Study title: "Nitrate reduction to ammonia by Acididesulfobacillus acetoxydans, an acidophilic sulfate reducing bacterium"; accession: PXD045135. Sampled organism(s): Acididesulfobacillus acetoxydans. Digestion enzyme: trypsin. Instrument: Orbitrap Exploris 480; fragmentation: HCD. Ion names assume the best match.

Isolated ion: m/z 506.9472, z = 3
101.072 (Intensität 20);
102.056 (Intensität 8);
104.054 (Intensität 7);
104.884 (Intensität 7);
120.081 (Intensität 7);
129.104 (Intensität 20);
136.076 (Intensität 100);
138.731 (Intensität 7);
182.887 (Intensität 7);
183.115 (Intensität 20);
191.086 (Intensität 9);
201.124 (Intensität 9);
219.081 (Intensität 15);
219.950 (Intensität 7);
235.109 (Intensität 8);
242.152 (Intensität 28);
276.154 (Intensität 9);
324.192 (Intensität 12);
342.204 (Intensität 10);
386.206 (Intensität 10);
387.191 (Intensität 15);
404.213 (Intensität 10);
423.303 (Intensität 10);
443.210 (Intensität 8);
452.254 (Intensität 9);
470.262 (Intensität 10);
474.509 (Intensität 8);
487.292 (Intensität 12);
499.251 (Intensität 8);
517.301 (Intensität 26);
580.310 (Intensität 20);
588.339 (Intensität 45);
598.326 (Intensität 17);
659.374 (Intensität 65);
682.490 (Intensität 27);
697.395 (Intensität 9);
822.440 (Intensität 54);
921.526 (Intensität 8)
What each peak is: {"y(2) +EK": 276.15, "y(3) +Q": 404.21, "y(4) +L": 517.30, "y(5) +A": 588.34, "y(6) +A": 659.37, "y(7) +Y": 822.44, "y(8) +V": 921.53, "b(3) +EVL": 342.20, "b(4) +Q": 470.26, "b(5) +Q": 598.33, "b(6) +V": 697.40, "y(1)-H2O": 129.10, "y(3)-H2O": 386.21, "y(3)-NH3": 387.19, "b(3)-H2O": 324.19, "b(4)-H2O": 452.25, "b(5)-H2O": 580.31, "a(1)": 102.06, "a(2)": 201.12, "int YA": 235.11, "int LQ": 242.15, "immonium Q": 101.07, "immonium Y": 136.08}
Candidates, best first:
* EVLQQVYAALQEK [high]
Molecular formula: C68H111N17O22
Precursor error: +7.1 ppm
Species: Acididesulfobacillus acetoxydans
Observed mass: 1517.820 Da